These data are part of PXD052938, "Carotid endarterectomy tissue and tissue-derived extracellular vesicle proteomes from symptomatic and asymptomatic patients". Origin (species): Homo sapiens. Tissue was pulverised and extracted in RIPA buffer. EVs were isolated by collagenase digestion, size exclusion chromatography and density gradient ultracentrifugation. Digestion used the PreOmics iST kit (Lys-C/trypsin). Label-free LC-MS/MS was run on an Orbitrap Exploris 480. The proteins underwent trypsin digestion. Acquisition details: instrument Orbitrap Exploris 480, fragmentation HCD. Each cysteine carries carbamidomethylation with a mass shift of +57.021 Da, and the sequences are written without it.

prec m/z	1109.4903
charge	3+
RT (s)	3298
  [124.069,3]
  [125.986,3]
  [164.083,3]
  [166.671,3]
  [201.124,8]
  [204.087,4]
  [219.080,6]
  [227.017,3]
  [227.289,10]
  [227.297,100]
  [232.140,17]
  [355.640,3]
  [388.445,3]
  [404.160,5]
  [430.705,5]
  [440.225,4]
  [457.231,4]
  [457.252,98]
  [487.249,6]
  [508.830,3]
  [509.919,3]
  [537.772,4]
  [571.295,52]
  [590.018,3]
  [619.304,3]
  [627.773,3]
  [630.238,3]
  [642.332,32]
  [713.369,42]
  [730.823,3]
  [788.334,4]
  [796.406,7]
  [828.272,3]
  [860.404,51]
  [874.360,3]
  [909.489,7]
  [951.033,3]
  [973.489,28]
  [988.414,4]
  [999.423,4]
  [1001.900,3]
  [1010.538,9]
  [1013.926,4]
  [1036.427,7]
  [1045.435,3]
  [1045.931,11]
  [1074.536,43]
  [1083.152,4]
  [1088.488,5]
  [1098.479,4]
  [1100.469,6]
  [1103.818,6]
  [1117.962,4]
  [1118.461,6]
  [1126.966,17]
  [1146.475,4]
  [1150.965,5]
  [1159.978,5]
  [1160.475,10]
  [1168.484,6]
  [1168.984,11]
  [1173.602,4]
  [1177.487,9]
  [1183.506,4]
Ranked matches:
1) DLDGTCSLHTTASTLDDDGNYTIM(ox)AANPQGR [fairly high]
Modifications: oxidation on M24 | Theoretical neutral mass: 3325.4463 Da | Error: +0.8 ppm | Share of listed intensity explained: 71% | Bonds covered: 13 of 30 | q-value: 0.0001 | Protein: Palladin (PALLD, Q8WX93) | Location: 1053-1083 | Organism: Homo sapiens
Interpreted peaks: 201.124 = a2+ | 219.080 = internal M(ox)A | 232.140 = y2+ | 404.160 = internal M(ox)AAN | 430.705 = y8++ | 440.225 = y4-NH3+ | 457.252 = y4+ | 487.249 = y9++ | 537.772 = y10++ | 571.295 = y5+ | 619.304 = y11++ | 627.773 = b12-H2O++ | 642.332 = y6+ | 713.369 = y7+ | 730.823 = b14++ | 796.406 = y8-CH4SO+ | 860.404 = y8+ | 909.489 = y9-CH4SO+ | 973.489 = y9+ | 988.414 = b19++ | 999.423 = b9+ | 1010.538 = y10-CH4SO+ | 1036.427 = b20-H2O++ | 1045.435 = b20++ | 1074.536 = y10+ | 1100.469 = b10+ | 1103.818 = p-NH3+++ | 1117.962 = b21-H2O++ | 1118.461 = b21-NH3++ | 1126.966 = b21++ | 1168.484 = b22-H2O++ | 1168.984 = b22-NH3++ | 1173.602 = y11-CH4SO+ | 1177.487 = b22++ | 1183.506 = b11-H2O+